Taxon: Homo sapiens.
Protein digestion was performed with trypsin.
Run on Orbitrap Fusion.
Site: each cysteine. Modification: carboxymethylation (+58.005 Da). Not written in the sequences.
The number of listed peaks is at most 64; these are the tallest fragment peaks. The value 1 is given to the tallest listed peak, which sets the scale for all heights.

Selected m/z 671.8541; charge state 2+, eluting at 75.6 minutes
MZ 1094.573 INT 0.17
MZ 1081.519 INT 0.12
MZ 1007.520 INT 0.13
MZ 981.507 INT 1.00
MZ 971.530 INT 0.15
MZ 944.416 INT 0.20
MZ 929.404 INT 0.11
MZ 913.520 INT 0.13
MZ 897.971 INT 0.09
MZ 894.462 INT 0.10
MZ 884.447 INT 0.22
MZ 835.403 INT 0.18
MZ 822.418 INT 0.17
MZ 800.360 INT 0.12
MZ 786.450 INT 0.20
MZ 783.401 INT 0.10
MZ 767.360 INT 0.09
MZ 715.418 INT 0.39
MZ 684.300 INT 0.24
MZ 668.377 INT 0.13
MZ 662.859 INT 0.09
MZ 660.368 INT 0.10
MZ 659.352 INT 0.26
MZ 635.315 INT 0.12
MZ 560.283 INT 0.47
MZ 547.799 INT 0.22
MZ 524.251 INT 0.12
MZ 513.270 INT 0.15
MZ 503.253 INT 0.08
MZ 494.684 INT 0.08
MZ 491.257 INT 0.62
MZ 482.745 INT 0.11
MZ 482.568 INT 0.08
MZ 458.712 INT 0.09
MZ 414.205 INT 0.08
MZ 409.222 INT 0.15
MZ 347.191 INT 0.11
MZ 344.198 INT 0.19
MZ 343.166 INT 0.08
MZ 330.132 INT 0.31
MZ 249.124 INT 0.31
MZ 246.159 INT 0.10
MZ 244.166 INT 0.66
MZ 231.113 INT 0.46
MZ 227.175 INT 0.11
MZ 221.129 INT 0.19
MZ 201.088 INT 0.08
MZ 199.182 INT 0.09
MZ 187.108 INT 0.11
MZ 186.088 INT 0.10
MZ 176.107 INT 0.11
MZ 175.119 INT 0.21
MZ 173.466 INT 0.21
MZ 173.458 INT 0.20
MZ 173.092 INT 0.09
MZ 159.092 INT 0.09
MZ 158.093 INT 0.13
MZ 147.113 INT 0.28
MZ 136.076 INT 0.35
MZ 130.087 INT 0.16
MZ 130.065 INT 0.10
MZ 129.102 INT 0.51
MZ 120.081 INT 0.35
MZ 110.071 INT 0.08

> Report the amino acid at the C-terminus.
Lysine, written K.

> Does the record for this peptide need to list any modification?
Modifications to report: none.

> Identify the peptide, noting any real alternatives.
#1 FTLPTDHALAEK [0.99]

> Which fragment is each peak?
  981.51 y9
  491.26 y9^2
  129.10 y1-H2O
  231.11 b2-H2O
  120.08 Imm-F
  249.12 b2
  147.11 y1
  547.80 y10^2
  884.45 y8
  221.13 a2
  344.20 b3-H2O
  1094.57 y10
  130.09 y1-NH3
  668.38 y6
  635.32 int(PTDHAL)
  482.75 y9-NH3^2
  347.19 y3
  783.40 y7
  662.86 p-H2O^2
  110.07 Imm-H

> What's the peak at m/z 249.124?
m/z 249.124 is identified as b2, representing the first 2 residues (FT), charge 1+.